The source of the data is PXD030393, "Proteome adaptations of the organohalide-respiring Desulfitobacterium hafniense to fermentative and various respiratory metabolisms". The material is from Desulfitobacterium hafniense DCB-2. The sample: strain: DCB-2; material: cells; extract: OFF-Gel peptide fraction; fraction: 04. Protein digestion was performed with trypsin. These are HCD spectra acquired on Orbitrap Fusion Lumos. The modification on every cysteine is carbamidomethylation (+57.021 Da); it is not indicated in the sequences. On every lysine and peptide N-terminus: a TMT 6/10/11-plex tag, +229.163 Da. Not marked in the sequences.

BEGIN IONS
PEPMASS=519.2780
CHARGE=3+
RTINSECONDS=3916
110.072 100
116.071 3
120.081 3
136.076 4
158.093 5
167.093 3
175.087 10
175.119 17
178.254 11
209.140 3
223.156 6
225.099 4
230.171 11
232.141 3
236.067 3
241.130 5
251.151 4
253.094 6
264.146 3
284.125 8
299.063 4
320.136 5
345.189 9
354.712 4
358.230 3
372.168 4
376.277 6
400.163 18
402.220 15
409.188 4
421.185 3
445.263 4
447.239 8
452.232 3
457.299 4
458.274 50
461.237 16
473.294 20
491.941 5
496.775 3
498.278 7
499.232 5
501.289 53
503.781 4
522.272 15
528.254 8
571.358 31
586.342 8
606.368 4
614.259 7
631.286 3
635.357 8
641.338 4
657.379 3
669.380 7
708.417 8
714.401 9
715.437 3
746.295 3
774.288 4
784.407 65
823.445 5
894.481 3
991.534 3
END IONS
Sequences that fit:
#1 N(+0.98)GVPADHIISM(+15.99)R - 95%
Modified residues: deamidation on N1 and oxidation on M11 | Error: +6.1 ppm | Share of listed intensity explained: 71% | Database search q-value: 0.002 | Observed mass: 1554.812 Da
Fragment ions:
175.119 y1+
409.188 y3+
522.272 y4+
635.357 y5+
402.220 b2+
501.289 b3+
669.380 b5+
784.407 b6+
461.237 b7++
158.093 y1-NH3+
345.189 y3-CH4SO+
458.274 y4-CH4SO+
571.358 y5-CH4SO+
708.417 y6-CH4SO+
823.445 y7-CH4SO+
894.481 y8-CH4SO+
991.534 y9-CH4SO+
452.232 b7-H2O++
473.294 a3+
223.156 int HI-CO
225.099 int DH-CO
251.151 int HI
253.094 int DH
284.125 int PAD
421.185 int PADH
110.072 imm H
230.171 tag ion